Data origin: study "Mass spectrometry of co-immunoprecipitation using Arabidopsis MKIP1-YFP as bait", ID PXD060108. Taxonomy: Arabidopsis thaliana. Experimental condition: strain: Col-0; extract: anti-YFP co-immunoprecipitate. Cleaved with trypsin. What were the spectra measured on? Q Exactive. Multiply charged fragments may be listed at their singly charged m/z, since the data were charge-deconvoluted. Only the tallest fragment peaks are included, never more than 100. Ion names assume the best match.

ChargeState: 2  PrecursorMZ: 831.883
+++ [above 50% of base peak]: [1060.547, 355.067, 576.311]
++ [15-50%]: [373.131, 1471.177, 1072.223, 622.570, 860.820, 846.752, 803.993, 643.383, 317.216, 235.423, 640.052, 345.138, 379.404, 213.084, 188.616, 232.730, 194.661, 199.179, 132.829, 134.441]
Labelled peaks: y9 1060.547, y5 576.311, y3 317.216, int. TDQ 345.138, b2-H2O 213.084
Likeliest peptide: ETDQEEQNIMQGLK
Reliability: 60%
Lower-ranked matches: anything else, probability 40%
Neutral mass: 1661.751 Da